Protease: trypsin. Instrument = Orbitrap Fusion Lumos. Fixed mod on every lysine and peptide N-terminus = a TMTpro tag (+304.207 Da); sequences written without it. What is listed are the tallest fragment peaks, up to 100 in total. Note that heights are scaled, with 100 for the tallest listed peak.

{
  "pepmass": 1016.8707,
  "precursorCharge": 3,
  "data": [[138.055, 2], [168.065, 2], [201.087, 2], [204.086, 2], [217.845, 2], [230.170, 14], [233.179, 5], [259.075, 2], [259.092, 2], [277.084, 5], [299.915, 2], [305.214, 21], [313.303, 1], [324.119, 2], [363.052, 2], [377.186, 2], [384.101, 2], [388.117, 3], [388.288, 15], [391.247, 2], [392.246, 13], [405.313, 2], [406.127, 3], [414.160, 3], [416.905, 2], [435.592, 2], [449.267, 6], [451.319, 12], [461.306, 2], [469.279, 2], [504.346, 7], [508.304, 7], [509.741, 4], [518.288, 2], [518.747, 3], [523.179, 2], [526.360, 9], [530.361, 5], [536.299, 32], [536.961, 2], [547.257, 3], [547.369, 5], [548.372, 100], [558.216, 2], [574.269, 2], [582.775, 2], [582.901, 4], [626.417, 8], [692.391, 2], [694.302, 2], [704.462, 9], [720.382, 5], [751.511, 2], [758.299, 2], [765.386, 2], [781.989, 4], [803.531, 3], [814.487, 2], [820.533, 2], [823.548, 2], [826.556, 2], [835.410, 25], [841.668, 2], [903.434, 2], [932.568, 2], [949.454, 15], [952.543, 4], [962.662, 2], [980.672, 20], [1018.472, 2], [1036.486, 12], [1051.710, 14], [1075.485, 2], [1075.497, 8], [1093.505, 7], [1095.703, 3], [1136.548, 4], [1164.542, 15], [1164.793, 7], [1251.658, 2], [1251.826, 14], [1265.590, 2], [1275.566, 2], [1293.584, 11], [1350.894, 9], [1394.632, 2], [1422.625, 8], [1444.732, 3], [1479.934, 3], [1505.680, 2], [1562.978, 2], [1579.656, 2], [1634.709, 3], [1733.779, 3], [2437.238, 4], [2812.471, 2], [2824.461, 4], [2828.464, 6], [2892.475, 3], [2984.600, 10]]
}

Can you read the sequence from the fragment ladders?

The precursor has m/z 1016.8707 and charge 3+, which gives a neutral mass of 3047.590 Da.

y series, read from the C-terminus, starting from water plus a proton (19.018):
y1 451.319: +432.301 = K(+304.21)
y2 548.372: +97.053 = P
y3 980.672: +432.300 = K(+304.21)
y4 1051.710: +71.038 = A
y5 1164.793: +113.083 = L/I
y6 1251.826: +87.033 = S
y7 1350.894: +99.068 = V
y8 1479.934: +129.040 = E
The whole peptide (MH+) lies 1568.66 above the last y ion, matching an unresolved gap

b series (read from the N-terminus; start 1.007, a proton):
b1 392.246: +391.239 = S with the terminal +304.21
b2 449.267: +57.021 = G
b3 536.299: +87.032 = S
b5 720.382: +184.083 = a gap that may be P + S (this step gives no order)
b6 835.410: +115.028 = D
b7 949.454: +114.044 = N
b8 1036.486: +87.032 = S
b9 1093.505: +57.019 = G
b10 1164.542: +71.037 = A
b11 1293.584: +129.042 = E
b12 1422.625: +129.041 = E

From b 1422.625, y 1479.934 and the neutral mass: 147.05 = M(+15.99)

What the steps support is SGS[184.083]DNSGAEEM(+15.99)EVSLAKPK; they leave the rest open. L stands for leucine or isoleucine, which have the same mass.

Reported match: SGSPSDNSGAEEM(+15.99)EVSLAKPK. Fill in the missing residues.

- PS: calculated 184.085, observed 184.083
Calculated mass 3047.590 Da; observed 3047.590 Da.

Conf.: almost certain
Peak identities:
451.319,y1
548.372,y2
980.672,y3
1051.710,y4
526.360,y4^2
1164.793,y5
582.901,y5^2
1251.826,y6
626.417,y6^2
1350.894,y7
1479.934,y8
392.246,b1
449.267,b2
536.299,b3
720.382,b5
835.410,b6
949.454,b7
1036.486,b8
1093.505,b9
1164.542,b10
1293.584,b11
1422.625,b12
530.361,y2-H2O
962.662,y3-H2O
1562.978,y9-CH4SO
518.288,b3-H2O
1018.472,b8-H2O
1075.497,b9-H2O
1275.566,b11-H2O
1634.709,b14-CH4SO
1733.779,b15-CH4SO
2437.238,b19-CH4SO
508.304,a3
692.391,a5
1136.548,a10
1265.590,a11
1394.632,a12
201.087,AE internal
259.075,EM(+15.99)-H2O internal
259.092,EE internal
277.084,EM(+15.99) internal
388.117,EEM(+15.99)-H2O internal
406.127,EEM(+15.99) internal
414.160,PSDN internal
504.346,AK internal
558.216,PSDNSG internal
704.462,SLAK internal
305.214,tag ion